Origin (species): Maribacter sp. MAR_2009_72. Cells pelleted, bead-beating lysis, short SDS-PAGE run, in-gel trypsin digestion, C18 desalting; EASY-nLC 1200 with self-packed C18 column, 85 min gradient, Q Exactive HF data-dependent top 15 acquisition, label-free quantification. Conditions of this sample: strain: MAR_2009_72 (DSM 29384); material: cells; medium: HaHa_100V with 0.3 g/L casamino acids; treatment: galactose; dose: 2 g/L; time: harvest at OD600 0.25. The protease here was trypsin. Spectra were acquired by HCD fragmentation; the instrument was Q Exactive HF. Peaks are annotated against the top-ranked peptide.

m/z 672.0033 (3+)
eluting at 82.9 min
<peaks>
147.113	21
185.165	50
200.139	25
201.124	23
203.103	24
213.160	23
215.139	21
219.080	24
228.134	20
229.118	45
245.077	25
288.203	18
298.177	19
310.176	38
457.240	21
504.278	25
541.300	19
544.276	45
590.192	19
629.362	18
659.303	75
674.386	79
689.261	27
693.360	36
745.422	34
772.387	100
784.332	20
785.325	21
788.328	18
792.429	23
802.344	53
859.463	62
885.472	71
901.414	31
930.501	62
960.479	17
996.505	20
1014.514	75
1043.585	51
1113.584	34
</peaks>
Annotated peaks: y1 at 147.113, a2 at 185.165, internal-EV-CO at 201.124, b2 at 213.160, internal-EV at 229.118, internal-ED at 245.077, y2 at 310.176, y3 at 457.240, y4 at 544.276, y5 at 659.303, y6 at 772.387, b7-H2O at 784.332, b7 at 802.344, y7 at 885.472, b8 at 901.414, y8-H2O at 996.505, y8 at 1014.514, y9 at 1113.584
Possible sequences:
#1 IVDTEDEVVEIIDSFYK - confident, 99%
Chemical formula: C91H140N18O33
Precursor mass error: +2.5 ppm
Cleavages seen: 11 of 16
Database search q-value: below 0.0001
Likely interfering peptide: TTLTAAITTVLANAGLSELR, 3+, precursor 672.72. Ions: b2 at 203.103, y2 at 288.203, y4 at 504.278, y6 at 674.386, y7 at 745.422, y8 at 859.463, y9 at 930.501, y10 at 1043.585